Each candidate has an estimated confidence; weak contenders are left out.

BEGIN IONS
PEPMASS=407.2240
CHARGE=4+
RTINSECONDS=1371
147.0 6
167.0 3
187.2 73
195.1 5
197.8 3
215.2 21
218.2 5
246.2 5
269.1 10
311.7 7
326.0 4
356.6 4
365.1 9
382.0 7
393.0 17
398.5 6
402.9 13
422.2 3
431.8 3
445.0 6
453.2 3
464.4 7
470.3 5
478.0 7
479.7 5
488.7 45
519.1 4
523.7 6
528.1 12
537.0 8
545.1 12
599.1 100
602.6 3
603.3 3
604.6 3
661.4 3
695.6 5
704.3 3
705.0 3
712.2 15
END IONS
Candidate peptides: {"GHKVDISWRELSAK": "99%"}
Modifications: none; Chemical formula: C72H116N22O21; Theoretical neutral mass: 1624.8685 Da; Precursor mass error: -1.0 ppm; Explained intensity: 23%; Cleavages seen: 7 of 13; Stretches of unproven order: G1-H2, K3-V4, S7-L11
Annotation: y1 = 147.0; a2 = 167.0; b2 = 195.1; y2 = 218.2; b5++ = 269.1; prec-H2O++++ = 402.9; b4 = 422.2; y8++ = 488.7; y9++ = 545.1; b11++ = 661.4; b12++ = 705.0

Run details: Protein digestion was performed with trypsin. Instrument and fragmentation method: Orbitrap Fusion Lumos, HCD. Fragment masses are of low resolution, good to about 0.5 m/z.